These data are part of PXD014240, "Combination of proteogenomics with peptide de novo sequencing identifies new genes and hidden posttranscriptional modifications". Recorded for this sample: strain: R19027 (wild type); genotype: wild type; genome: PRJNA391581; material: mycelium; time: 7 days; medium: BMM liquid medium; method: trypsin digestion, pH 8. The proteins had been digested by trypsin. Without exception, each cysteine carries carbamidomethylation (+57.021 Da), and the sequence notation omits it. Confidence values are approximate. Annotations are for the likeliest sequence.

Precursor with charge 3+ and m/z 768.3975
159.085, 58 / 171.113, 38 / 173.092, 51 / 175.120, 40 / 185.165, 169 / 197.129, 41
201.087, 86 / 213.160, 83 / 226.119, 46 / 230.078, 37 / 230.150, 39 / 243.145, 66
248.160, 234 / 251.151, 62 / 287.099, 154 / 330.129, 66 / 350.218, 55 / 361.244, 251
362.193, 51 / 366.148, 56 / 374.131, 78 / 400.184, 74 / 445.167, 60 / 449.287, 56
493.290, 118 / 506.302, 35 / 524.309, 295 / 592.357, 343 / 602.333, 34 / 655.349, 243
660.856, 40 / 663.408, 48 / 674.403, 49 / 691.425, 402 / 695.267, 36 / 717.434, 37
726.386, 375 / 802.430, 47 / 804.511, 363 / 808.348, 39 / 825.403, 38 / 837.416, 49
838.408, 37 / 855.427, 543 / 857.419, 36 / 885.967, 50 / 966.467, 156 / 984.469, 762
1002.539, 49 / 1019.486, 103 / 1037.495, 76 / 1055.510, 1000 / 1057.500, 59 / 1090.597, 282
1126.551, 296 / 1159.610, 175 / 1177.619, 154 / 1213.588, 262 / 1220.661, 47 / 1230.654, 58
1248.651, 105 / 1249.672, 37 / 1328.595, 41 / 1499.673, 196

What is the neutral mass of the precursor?
Result 2302.171 Da; calc: (m/z − 1.00728) × 3.

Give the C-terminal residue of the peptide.
Residue: lysine (K).

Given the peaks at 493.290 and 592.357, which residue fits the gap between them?
The residue matching the gap of 99.067 is valine (V), residue mass 99.068.

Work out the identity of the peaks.
248.160,y2+
361.244,y3+
524.309,y4+
655.349,y5+
726.386,y6+
855.427,y7+
984.469,y8+
1055.510,y9+
1126.551,y10+
1213.588,y11+
1328.595,y12+
1499.673,y15+
243.145,b2+
493.290,b4+
592.357,b5+
691.425,b6+
804.511,b7+
1090.597,b11+
1177.619,b12+
230.150,y2-H2O+
506.302,y4-H2O+
837.416,y7-H2O+
838.408,y7-NH3+
966.467,y8-H2O+
1037.495,y9-H2O+
226.119,b2-NH3+
362.193,b3-H2O+
674.403,b6-NH3+
1159.610,b12-H2O+
1230.654,b13-H2O+
171.113,int(IG)
173.092,int(AE-CO)
185.165,int(LV-CO)
201.087,int(AE)
213.160,int(LV)
230.078,int(GGD)
251.151,int(HL)
287.099,int(GGGD)
330.129,int(AEE)
350.218,int(HLV)
366.148,int(AMY)
449.287,int(HLVV)

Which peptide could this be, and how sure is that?
NKHLVVIGGGDSAAEEAMYLTK [99%]

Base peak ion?
At m/z 1055.510: y9+, corresponding to the last 9 residues (AEEAMYLTK), charge 1+.

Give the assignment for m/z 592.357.
What appears at m/z 592.357 is b5+, namely the first 5 residues (NKHLV), charge 1+.